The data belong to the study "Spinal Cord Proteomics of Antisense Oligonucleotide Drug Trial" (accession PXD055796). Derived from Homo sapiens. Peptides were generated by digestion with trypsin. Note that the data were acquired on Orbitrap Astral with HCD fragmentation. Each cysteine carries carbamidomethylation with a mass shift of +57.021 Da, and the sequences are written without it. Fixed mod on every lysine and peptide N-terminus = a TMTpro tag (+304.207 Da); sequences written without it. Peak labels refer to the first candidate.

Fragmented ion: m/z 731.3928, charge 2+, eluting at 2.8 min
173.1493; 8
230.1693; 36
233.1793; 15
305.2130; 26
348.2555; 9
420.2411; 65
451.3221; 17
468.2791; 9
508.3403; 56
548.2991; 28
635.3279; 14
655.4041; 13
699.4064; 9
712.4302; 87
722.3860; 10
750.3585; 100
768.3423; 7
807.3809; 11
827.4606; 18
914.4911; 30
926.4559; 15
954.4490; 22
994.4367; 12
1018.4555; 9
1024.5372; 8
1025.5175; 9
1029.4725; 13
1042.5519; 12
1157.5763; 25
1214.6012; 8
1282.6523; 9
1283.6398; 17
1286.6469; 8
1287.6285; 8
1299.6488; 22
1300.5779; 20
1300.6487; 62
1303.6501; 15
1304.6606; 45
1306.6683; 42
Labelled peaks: 305.2130 is whole tag; 420.2411 is b1; 451.3221 is y1; 508.3403 is y2; 548.2991 is b2; 635.3279 is b3; 655.4041 is y3; 712.4302 is y4; 722.3860 is parent-H2O++; 750.3585 is b4; 807.3809 is b5; 827.4606 is y5; 914.4911 is y6; 926.4559 is a6; 954.4490 is b6; 994.4367 is b7-NH3; 1024.5372 is y7-H2O; 1025.5175 is y7-NH3; 1042.5519 is y7
Sequence: DQSDGFGK
Confidence in the match: 99%
PTMs: only the fixed ones
Mass error: -3.1 ppm
Share of listed intensity explained: 58%
Bond coverage: 7 of 7
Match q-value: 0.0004
Protein match: Scinderin (SCIN, Q9Y6U3)
Organism: Homo sapiens